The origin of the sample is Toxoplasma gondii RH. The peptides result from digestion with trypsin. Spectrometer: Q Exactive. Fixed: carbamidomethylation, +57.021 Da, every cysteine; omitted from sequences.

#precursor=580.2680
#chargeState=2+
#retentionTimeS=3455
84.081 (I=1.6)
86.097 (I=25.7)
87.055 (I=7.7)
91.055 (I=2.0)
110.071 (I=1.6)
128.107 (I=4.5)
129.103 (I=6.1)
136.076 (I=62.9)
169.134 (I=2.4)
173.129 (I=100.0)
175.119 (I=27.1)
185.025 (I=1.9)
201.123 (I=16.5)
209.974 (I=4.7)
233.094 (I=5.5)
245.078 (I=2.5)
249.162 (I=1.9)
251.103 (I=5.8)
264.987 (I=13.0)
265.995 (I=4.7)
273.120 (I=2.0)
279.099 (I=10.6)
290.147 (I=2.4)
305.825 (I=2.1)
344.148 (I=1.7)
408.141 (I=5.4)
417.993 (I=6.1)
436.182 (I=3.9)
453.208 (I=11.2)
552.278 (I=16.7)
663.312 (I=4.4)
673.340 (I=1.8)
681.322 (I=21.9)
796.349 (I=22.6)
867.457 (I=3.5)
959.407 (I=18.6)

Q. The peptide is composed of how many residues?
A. Number of residues: 9.

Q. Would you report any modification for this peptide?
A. No, there is none to report.

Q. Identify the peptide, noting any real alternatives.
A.
* SLYDEVYDR	99%

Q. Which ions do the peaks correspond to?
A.
imm. L/I 86.097
imm. Y 136.076
a2 173.129
y1 175.119
b2 201.123
DE internal 245.078
YD-CO internal 251.103
y2-NH3 273.120
YD internal 279.099
y2 290.147
DEV internal 344.148
YDE internal 408.141
y3-NH3 436.182
y3 453.208
y4 552.278
y5-H2O 663.312
y5 681.322
y6 796.349
y7 959.407

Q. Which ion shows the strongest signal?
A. Peak m/z 173.129 -> a2: the first 2 residues (SL), charge 1+, minus CO.